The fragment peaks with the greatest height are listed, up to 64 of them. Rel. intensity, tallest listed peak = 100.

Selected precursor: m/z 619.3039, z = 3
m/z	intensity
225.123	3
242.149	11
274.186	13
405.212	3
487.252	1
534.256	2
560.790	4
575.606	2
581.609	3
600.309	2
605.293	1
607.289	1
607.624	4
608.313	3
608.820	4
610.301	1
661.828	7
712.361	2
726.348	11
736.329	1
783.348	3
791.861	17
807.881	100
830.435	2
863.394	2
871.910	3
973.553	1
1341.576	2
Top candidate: IQYEAMFNDGLGKDVR - high
Mods: none
Formula: C81H126N22O26S
Precursor mass error: -1.9 ppm
Explained intensity: 89%
Bond coverage: 8 of 15
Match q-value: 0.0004
Neutral mass: 1854.890 Da
Annotation: 225.123 (b2-NH3), 242.149 (b2), 274.186 (y2), 405.212 (b3), 487.252 (y9^2), 534.256 (b4), 560.790 (y10^2), 581.609 (y15^3), 605.293 (b5), 661.828 (y12^2), 726.348 (y13^2), 736.329 (b6), 783.348 (b14-NH3^2), 791.861 (b14^2), 807.881 (y14^2), 863.394 (y15-NH3^2), 871.910 (y15^2)

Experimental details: Proteolysis: trypsin. The instrument was LTQ Orbitrap Velos, and the fragmentation method was CID.